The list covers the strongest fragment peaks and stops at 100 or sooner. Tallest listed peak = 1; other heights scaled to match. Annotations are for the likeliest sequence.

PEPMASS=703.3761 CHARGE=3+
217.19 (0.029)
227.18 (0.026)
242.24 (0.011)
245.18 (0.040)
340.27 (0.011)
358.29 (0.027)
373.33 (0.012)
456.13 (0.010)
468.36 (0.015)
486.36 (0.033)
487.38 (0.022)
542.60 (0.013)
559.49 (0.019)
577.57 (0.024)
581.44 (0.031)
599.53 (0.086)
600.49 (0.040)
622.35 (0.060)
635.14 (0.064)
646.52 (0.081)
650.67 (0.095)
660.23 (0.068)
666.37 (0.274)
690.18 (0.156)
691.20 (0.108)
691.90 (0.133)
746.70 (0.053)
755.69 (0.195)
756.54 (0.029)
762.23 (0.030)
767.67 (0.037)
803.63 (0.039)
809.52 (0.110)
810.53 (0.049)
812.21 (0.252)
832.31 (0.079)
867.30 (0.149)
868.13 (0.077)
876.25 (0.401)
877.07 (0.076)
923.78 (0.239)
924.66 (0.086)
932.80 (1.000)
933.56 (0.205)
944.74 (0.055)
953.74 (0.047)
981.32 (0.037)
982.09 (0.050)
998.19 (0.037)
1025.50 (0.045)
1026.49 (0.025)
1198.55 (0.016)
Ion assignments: 373.33 (y3), 559.49 (y4), 646.52 (y5), 809.52 (y6), 1025.50 (y8), 577.57 (y9(2+)), 635.14 (y10(2+)), 755.69 (y12(2+)), 812.21 (y13(2+)), 876.25 (y14(2+)), 932.80 (y15(2+)), 622.35 (y15(3+)), 998.19 (y16(2+)), 245.18 (b2), 358.29 (b3), 486.36 (b4), 599.53 (b5), 650.67 (b11(2+)), 690.18 (y11-H2O(2+)), 867.30 (y14-H2O(2+)), 923.78 (y15-H2O(2+)), 227.18 (b2-H2O), 581.44 (b5-H2O), 217.19 (a2), 600.49 (b5 M+1), 810.53 (y6 M+1), 1026.49 (y8 M+1)
Ranking: {"(ac)-AMLQLLQDKDTYSWLLK": "moderate, 75%"}

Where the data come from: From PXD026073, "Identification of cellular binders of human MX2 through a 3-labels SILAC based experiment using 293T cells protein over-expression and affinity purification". The sample was prepared from Homo sapiens. Sample conditions: strain: 293T; material: cell lysate; extract: streptavidin affinity purification. Enzyme: trypsin. Spectrometer: LTQ Orbitrap Velos. Fragment tolerance: 0.5 m/z.